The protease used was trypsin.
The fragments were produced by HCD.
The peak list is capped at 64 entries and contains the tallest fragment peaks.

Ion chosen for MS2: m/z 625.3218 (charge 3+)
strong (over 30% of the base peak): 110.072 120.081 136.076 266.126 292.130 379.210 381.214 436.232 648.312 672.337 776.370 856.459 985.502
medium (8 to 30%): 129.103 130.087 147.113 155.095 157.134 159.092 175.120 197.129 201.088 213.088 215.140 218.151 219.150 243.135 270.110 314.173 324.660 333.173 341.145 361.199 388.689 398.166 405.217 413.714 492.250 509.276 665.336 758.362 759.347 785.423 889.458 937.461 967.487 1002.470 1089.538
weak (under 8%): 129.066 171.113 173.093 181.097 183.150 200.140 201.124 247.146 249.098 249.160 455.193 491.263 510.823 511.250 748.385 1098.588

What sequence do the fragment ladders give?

The 3+ precursor at m/z 625.3218 corresponds to a neutral mass of 1872.944 Da.

The y ladder begins at 19.018 (water plus a proton) and is read from the C-terminus:
y1 147.113: +128.095 = K
y2 218.151: +71.038 = A
y3 381.214: +163.063 = Y
y4 509.276: +128.062 = Q
y5 672.337: +163.061 = Y
y6 785.423: +113.086 = L/I
y7 856.459: +71.036 = A
y8 985.502: +129.043 = E
y9 1098.588: +113.086 = L/I
How far from the last y ion to MH+? 775.36 = a gap (residues unknown)

b series read N-terminus first; origin at a proton (1.007):
b2 266.126: +265.119 = tentatively H + Q, order unknown
b3 379.210: +113.084 = L/I
b4 436.232: +57.022 = G
b6 648.312: +212.080 = tentatively D + P, order unknown
b7 776.370: +128.058 = Q
b8 889.458: +113.088 = L/I
b10 1089.538: +200.080 = tentatively A + E, or C + P, order unknown

Sequence with mass gaps: (265.119 Da)LG(212.080 Da)QLEALYQYAK. Each L may be isoleucine.

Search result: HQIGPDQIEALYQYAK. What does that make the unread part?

265.119: HQ, 265.117 by calculation
212.080: PD, 212.080 by calculation
The peptide's calculated mass is 1872.937 Da.

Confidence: high, 99%
Fragment annotation: imm H = 110.072, y(1)-H2O = 129.103, y(1)-NH3 = 130.087, imm Y = 136.076, y(1) = 147.113, int. IG = 171.113, int. EA-CO = 173.093, y(2)-H2O = 200.140, int. EA = 201.088, y(2)-NH3 = 201.124, int. PD = 213.088, int. IE-CO = 215.140, y(2) = 218.151, int. IE = 243.135, b(2)-NH3 = 249.098, b(2) = 266.126, int. GPD = 270.110, int. YQ = 292.130, int. IEA = 314.173, b(6)++ = 324.660, int. PDQ = 341.145, b(3)-H2O = 361.199, b(3) = 379.210, y(3) = 381.214, b(7)++ = 388.689, int. GPDQ = 398.166, int. LYQ = 405.217, b(4) = 436.232, int. YQY = 455.193, y(4)-H2O = 491.263, y(4)-NH3 = 492.250, y(4) = 509.276, b(6) = 648.312, y(5) = 672.337, y(13)++ = 748.385, b(7)-H2O = 758.362, b(7)-NH3 = 759.347, b(7) = 776.370, y(6) = 785.423, y(7) = 856.459, b(8) = 889.458, y(8)-H2O = 967.487, y(8) = 985.502, b(10) = 1089.538, y(9) = 1098.588